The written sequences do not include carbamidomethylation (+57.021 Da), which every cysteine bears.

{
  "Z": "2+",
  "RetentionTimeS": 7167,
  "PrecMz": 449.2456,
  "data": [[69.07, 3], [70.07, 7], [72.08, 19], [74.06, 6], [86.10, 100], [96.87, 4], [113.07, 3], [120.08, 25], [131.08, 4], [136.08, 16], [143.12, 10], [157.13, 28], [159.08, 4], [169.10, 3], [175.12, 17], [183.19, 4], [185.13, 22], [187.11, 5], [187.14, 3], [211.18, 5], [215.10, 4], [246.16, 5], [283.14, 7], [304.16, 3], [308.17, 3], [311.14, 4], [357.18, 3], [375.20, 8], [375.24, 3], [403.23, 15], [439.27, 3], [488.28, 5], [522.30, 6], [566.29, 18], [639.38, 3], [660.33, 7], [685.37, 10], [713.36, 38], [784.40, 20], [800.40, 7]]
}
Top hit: IAFYVER
Match probability: 0.99
Alternative assignments: none found
PTMs: none | Formula: C43H64N10O11 | Monoisotopic mass: 896.4756 Da | Share of listed intensity explained: 73% | Neutral mass: 896.477 Da | Order not fixed by the main ion series: none
Explained peaks:
72.08  V immonium
86.10  L/I immonium
120.08  F immonium
136.08  Y immonium
157.13  a2
175.12  y1
185.13  b2
283.14  internal FY-CO
304.16  y2
311.14  internal FY
357.18  y5^2
403.23  y3
566.29  y4
713.36  y5
784.40  y6

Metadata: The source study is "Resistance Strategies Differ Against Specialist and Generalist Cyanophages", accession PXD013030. Protease for the digest: trypsin. Measured on Q Exactive (HCD).